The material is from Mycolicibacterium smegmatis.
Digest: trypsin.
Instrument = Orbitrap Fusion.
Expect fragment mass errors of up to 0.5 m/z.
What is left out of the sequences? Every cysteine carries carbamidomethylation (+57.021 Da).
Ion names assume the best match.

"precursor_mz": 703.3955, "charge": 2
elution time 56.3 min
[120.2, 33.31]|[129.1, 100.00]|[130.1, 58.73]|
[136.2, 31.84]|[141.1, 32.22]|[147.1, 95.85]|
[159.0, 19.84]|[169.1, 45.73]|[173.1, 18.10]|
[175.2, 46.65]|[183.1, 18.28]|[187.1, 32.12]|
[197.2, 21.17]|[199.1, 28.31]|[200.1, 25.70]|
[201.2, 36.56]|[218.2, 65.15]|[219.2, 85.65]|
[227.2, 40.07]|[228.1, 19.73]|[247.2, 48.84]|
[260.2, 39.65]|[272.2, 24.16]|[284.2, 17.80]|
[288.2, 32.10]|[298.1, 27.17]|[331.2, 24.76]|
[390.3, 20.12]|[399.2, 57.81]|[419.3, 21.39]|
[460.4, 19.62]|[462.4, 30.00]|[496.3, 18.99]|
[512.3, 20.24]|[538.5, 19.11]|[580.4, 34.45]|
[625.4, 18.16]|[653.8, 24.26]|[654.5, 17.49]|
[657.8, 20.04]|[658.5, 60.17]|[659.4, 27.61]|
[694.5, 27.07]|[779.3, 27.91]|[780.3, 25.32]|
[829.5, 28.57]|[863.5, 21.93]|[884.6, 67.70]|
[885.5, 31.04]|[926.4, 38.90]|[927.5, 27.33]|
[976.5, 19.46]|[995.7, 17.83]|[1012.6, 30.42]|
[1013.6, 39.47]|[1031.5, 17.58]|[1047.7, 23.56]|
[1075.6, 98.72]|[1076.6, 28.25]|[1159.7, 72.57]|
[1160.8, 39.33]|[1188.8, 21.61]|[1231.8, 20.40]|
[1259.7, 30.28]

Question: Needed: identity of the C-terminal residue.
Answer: Lysine, i.e. K.

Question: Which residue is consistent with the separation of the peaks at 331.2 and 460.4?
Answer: The observed gap, 129.2, agrees with the residue mass of glutamate (E), 129.0.

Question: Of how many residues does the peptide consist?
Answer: Its length is 12 residues.

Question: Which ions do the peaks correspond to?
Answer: y1-H2O at 129.1; b9 at 1075.6; y1 at 147.1; a2 at 219.2; y10 at 1159.7; y2 at 218.2; b2 at 247.2; y10 13C at 1160.8; y10^2+ or b5 at 580.4; F immonium at 120.2; y9 at 1012.6; b11 at 1259.7; b9 13C at 1076.6; p-H2O^2+ at 694.5; y3 at 331.2; b10 at 1188.8; y4 at 460.4; b9^2+ at 538.5; y9-NH3 at 995.7

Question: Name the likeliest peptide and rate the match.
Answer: VFFGERPLEIAK (very high)

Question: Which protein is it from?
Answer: Short chain dehydrogenase (MSMEG_1114, A0QRH0), residues 241 to 252.

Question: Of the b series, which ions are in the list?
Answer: b2, b9, b10 and b11.

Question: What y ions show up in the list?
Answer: y1, y2, y3, y4, y9 and y10.

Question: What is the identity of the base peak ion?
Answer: m/z 129.1 is due to y1-H2O, that is, the last residue (K), charge 1+ after loss of water.